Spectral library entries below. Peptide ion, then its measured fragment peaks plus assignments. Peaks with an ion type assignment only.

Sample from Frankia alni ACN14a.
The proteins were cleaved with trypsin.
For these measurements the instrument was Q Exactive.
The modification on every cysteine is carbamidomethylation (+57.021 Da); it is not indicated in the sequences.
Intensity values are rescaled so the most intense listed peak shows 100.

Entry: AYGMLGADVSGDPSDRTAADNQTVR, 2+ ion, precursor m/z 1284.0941
MZ = 274.187, height = 1, label = y2
MZ = 292.130, height = 2, label = b3
MZ = 423.166, height = 2, label = b4
MZ = 508.260, height = 1, label = a5
MZ = 536.256, height = 1, label = b5
MZ = 593.276, height = 1, label = b6
MZ = 600.311, height = 2, label = y5-NH3
MZ = 617.336, height = 37, label = y5
MZ = 664.313, height = 2, label = b7
MZ = 706.848, height = 4, label = y13-H2O^2
MZ = 707.345, height = 5, label = y13-NH3^2
MZ = 715.335, height = 3, label = y6-NH3
MZ = 715.853, height = 100, label = y13^2
MZ = 732.359, height = 2, label = y6
MZ = 761.329, height = 1, label = b8-H2O
MZ = 764.857, height = 2, label = y14-NH3^2
MZ = 779.343, height = 3, label = b8
MZ = 801.877, height = 1, label = y15^2
MZ = 803.402, height = 2, label = y7
MZ = 845.394, height = 1, label = y16^2
MZ = 860.400, height = 1, label = b9-H2O
MZ = 874.437, height = 2, label = y8
MZ = 878.408, height = 4, label = b9
MZ = 886.418, height = 1, label = y17-NH3^2
MZ = 894.928, height = 29, label = y17^2
MZ = 943.936, height = 1, label = y18-NH3^2
MZ = 952.446, height = 1, label = y18^2
MZ = 965.438, height = 1, label = b10
MZ = 975.491, height = 4, label = y9
MZ = 1113.568, height = 2, label = y10-H2O
MZ = 1131.588, height = 12, label = y10
MZ = 1137.491, height = 16, label = b12
MZ = 1167.039, height = 1, label = y23^2
MZ = 1275.088, height = 5, label = prec-H2O^2
MZ = 1275.588, height = 16, label = prec-NH3^2
MZ = 1412.687, height = 8, label = y13-H2O
MZ = 1413.679, height = 10, label = y13-NH3
MZ = 1430.699, height = 29, label = y13
MZ = 1436.599, height = 3, label = b15
MZ = 1585.714, height = 1, label = y15-NH3
MZ = 1672.762, height = 2, label = y16-NH3
MZ = 1950.848, height = 15, label = b20
MZ = 2014.909, height = 1, label = y20-NH3
MZ = 2393.066, height = 1, label = b24
MZ = 2394.051, height = 2, label = b24 isotope
Certainty: secure, 99%